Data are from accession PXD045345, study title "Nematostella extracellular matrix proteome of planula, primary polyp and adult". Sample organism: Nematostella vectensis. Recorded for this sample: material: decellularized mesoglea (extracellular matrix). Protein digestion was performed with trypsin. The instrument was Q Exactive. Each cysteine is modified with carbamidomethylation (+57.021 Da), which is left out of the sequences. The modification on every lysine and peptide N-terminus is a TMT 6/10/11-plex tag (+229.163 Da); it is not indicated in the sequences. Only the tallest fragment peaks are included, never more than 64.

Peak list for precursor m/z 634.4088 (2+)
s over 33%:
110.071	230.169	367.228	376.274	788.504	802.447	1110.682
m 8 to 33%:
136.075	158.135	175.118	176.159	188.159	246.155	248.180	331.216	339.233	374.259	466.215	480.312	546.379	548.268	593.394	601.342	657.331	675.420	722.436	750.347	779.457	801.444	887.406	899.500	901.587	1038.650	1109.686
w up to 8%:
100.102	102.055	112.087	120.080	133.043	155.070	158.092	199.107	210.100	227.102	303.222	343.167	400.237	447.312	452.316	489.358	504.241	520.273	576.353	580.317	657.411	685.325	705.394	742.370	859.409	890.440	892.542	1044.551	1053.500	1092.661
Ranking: {"HILEGIK": "99%"}
Calculated monoisotopic mass: 1266.8066 Da
Matched intensity: 48%
Cleavages seen: 6 of 6
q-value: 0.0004
From protein: Uncharacterized protein (NEMVEDRAFT_v1g160673, A7RMS6)
Residues whose order the peaks leave open: none
Identified fragments: intact tag = 230.169; H immonium = 110.071; b1 = 367.228; y1 = 376.274; y5 = 788.504; y3 = 546.379; b2 = 480.312; y6 = 901.587; y4 = 675.420; b4 = 722.436; a1 = 339.233; b3 = 593.394; b5 = 779.457; a2 = 452.316; b6 = 892.542; y2 = 489.358; E immonium = 102.055; y4-H2O = 657.411